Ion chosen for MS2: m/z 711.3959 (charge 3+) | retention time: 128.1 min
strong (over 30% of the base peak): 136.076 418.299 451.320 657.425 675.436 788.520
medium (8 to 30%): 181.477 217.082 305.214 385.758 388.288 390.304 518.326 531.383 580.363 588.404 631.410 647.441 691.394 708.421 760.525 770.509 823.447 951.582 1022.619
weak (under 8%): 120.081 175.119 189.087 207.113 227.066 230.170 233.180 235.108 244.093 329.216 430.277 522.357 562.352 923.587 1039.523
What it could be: {"(+304.21)-ILGSLYAASEDQEK(+304.21)": 0.99}
Mods: a TMTpro tag on the N-terminus and a TMTpro tag on K14 | Molecular formula: C82[13C]14H156N18[15N]4O31 | Theoretical neutral mass: 2131.1658 Da | Error: +0.0 ppm | Bond coverage: 12 of 13 | Precursor neutral mass: 2131.166 Da
Labelled peaks: immonium Y = 136.08 | internal-SE-CO = 189.09 | internal-YA-CO = 207.11 | internal-SE = 217.08 | internal-YA = 235.11 | internal-DQ = 244.09 | intact tag = 305.21 | a1+ = 390.30 | b1+ = 418.30 | y1+ = 451.32 | b2+ = 531.38 | y2-H2O+ = 562.35 | y2+ = 580.36 | b3+ = 588.40 | a4+ = 647.44 | b4-H2O+ = 657.43 | b4+ = 675.44 | y3-NH3+ = 691.39 | y3+ = 708.42 | a5+ = 760.53 | b5-H2O+ = 770.51 | b5+ = 788.52 | y4+ = 823.45 | a6+ = 923.59 | b6+ = 951.58 | b7+ = 1022.62 | y6+ = 1039.52

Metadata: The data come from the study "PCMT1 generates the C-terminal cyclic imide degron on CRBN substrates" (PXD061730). Species listed for the study: Homo sapiens and Mus musculus. The study tests whether the enzyme PCMT1 forms the C-terminal cyclic imide degron recognised by cereblon (CRBN), and how PCMT1 and CRBN regulate substrates such as GLUL and PPA1. The deposited runs are high-pH fractions of one TMT-multiplexed proteome of hippocampus from wild-type and Crbn knockout mice, with 4 mice per genotype. Experimental condition: run type: fraction series; material: hippocampus; tmt channels: wild type and Crbn knockout mice (4 each); fraction: 14. Cleavage enzyme: trypsin. The spectra come from Orbitrap Eclipse, and fragmentation was by HCD.